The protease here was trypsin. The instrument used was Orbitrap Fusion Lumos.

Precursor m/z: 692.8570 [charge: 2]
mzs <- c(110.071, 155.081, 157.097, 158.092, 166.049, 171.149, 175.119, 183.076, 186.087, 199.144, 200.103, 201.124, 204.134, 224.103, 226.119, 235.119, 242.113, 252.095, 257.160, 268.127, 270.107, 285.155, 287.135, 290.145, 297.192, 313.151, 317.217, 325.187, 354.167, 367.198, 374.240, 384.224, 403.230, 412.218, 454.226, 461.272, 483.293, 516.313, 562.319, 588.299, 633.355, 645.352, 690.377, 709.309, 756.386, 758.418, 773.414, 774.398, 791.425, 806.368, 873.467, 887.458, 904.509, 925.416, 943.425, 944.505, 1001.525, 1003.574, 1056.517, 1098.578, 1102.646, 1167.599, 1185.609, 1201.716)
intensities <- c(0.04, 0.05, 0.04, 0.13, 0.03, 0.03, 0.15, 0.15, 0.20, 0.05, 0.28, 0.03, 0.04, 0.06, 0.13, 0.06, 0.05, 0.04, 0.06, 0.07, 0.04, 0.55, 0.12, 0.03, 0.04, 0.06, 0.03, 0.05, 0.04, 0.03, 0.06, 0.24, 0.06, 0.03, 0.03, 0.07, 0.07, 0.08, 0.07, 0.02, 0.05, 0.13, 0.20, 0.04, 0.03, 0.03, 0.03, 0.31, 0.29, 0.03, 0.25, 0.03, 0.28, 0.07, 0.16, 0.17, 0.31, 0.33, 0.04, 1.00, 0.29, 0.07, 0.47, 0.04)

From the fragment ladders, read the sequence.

Precursor m/z 692.8570, charge 2+, neutral mass 1383.699 Da.

Stepping through the y ions from the C-terminus, beginning from water plus a proton (19.018):
y1 175.119: +156.101 = R
y2 290.145: +115.026 = D
y3 403.230: +113.085 = L/I
y4 516.313: +113.083 = L/I
y5 645.352: +129.039 = E
y6 774.398: +129.046 = E
y7 873.467: +99.069 = V
y8 944.505: +71.038 = A
y9 1001.525: +57.020 = G
y10 1098.578: +97.053 = P
y11 1185.609: +87.031 = S
The gap from the last y ion to the whole peptide (MH+) is 199.10, which corresponds to maybe A + Q; order not shown

b ions, from the N-terminus, starting at a proton (1.007):
b2 200.103: +199.096 = maybe A + Q; order not shown
b3 287.135: +87.032 = S

What the steps support is (199.096 Da)SPGAVEELLDR; they leave the rest open. L is written for L/I.

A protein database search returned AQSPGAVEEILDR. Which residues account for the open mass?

AQ weighs 199.096, for the gap of 199.096.
Whole peptide: calculated 1383.699 Da, measured 1383.699.

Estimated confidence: 0.99
What each peak is:
1098.578	y(10)
1185.609	y(11)
1001.525	y(9)
774.398	y(6)
200.103	b(2)
873.467	y(7)
944.505	y(8)
175.119	y(1)
183.076	b(2)-NH3
645.352	y(5)
158.092	y(1)-NH3
226.119	int PGA
287.135	b(3)
516.313	y(4)
1167.599	y(11)-H2O
224.103	int SPG-H2O
313.151	int QSP
403.230	y(3)
155.081	int PG
325.187	int PGAV
242.113	int SPG
270.107	b(3)-NH3
290.145	y(2)
454.226	int PGAVE
756.386	y(6)-H2O